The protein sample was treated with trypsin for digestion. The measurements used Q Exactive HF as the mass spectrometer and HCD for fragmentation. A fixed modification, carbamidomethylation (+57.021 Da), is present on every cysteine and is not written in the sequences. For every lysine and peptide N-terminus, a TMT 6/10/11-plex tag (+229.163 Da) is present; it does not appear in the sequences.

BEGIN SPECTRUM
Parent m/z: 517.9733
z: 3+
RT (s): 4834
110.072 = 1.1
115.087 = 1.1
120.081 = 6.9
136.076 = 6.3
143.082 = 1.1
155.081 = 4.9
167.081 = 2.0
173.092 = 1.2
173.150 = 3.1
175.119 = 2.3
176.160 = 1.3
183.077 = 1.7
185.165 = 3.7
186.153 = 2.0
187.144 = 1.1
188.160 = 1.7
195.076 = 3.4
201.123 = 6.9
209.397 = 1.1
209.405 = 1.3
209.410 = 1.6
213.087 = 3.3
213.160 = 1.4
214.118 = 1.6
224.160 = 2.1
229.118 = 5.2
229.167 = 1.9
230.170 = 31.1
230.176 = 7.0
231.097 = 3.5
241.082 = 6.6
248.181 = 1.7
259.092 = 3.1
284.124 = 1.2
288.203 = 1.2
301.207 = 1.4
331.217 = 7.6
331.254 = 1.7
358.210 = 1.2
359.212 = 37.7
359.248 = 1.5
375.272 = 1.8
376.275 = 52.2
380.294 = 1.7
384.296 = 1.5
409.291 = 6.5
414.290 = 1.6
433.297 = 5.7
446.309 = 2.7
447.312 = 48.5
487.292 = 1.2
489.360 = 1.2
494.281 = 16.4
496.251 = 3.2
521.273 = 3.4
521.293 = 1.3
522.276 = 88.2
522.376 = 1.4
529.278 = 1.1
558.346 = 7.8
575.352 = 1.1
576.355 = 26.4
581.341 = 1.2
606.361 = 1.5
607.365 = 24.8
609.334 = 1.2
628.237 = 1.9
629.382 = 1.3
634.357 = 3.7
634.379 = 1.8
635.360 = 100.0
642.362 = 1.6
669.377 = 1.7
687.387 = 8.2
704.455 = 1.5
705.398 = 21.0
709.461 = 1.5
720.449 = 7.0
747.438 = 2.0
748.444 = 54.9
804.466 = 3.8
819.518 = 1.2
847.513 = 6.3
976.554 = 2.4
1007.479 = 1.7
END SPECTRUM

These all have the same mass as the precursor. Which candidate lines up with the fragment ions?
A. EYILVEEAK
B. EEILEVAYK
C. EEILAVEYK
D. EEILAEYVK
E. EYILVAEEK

Which one? A, EYILVEEAK. b and y ions matched in the spectrum: 12 for A, 2 for B, 2 for C, 2 for D and 9 for E.

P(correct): 99%
Fragment annotation:
136.076 immonium Y
185.165 LV-CO internal
201.123 VE-CO internal
213.160 LV internal
224.160 y2^2+
229.118 VE internal
230.170 tag ion
231.097 EE-CO internal
241.082 EE-H2O internal
259.092 EE internal
331.217 a1
359.212 b1
359.248 y1-NH3
376.275 y1
447.312 y2
494.281 a2
522.276 b2
558.346 y3-H2O
576.355 y3
607.365 a3
635.360 b3
687.387 y4-H2O
705.398 y4
720.449 a4
748.444 b4
804.466 y5
819.518 a5
847.513 b5
976.554 b6